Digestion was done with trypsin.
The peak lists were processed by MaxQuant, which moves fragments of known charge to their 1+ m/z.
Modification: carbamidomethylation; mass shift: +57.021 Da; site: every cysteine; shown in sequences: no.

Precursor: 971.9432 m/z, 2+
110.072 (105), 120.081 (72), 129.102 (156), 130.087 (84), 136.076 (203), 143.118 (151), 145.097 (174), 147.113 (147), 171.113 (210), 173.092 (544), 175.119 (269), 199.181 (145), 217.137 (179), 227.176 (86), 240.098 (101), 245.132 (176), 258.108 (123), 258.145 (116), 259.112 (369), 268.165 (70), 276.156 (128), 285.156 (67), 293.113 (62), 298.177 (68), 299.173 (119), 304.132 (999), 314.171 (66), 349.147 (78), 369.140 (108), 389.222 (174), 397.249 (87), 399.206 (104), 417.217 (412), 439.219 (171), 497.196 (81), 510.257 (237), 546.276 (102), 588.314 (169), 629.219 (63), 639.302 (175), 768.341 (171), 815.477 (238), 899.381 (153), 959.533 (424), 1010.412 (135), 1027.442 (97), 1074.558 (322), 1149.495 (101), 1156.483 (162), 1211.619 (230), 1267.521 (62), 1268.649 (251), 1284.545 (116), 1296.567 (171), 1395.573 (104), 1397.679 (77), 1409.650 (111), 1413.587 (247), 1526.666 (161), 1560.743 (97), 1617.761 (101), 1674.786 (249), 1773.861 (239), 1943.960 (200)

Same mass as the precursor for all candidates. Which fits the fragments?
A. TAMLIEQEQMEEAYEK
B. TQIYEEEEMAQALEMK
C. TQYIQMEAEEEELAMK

A, namely TAMLIEQEQMEEAYEK. Tally of matched b and y ions: 15 for A, 1 for B and 1 for C.

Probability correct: 99%
Peak annotations: 304.132 [b3], 173.092 [b2], 417.217 [b4], 1413.587 [y11], 510.257 [y4], 136.076 [imm. Y], 217.137 [int(ML-CO)], 245.132 [int(ML)], 639.302 [y5], 389.222 [a4], 145.097 [a2], 439.219 [y3], 768.341 [y6], 1156.483 [y9], 1526.666 [y12], 129.102 [y1-H2O], 899.381 [y7], 147.113 [y1], 199.181 [int(LI-CO)], 1010.412 [y8-NH3], 276.156 [y2], 258.108 [int(EQ)], 258.145 [y2-H2O], 1284.545 [y10], 1395.573 [y11-H2O], 399.206 [b4-H2O], 240.098 [int(EQ-H2O)], 1027.442 [y8], 227.176 [int(LI)], 130.087 [y1-NH3], 1267.521 [y10-NH3], 293.113 [int(YE)]